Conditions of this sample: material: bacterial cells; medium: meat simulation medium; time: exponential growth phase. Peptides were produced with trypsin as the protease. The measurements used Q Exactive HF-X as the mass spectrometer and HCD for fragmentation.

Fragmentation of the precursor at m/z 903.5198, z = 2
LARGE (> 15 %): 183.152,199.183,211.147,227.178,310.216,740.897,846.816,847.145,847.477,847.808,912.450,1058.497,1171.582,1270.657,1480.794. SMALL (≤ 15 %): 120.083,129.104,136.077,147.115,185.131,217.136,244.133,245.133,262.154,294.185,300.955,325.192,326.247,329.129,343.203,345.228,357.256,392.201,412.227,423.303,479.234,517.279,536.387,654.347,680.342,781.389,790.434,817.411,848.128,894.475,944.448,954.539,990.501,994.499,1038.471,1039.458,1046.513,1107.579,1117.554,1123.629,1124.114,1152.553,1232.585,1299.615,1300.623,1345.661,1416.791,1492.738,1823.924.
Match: LLVPIVINYTASDM[+15.9949]LK (99%)
PTMs: oxidation on M14; Matched intensity: 37%; Bond coverage: 10 of 15; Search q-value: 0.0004; Measured neutral mass: 1805.025 Da; Order not shown by the fragments: A11-L15
Ions assigned: 147.115 is y1, 680.342 is y6, 781.389 is y7, 944.448 is y8, 1058.497 is y9, 1171.582 is y10, 1270.657 is y11, 1480.794 is y13, 740.897 is y13(2+), 790.434 is y14(2+), 227.178 is b2, 326.247 is b3, 423.303 is b4, 536.387 is b5, 129.104 is y1-H2O, 994.499 is y9-CH4SO, 1107.579 is y10-CH4SO, 1416.791 is y13-CH4SO, 199.183 is a2, 310.216 is internal LVP, 136.077 is immonium Y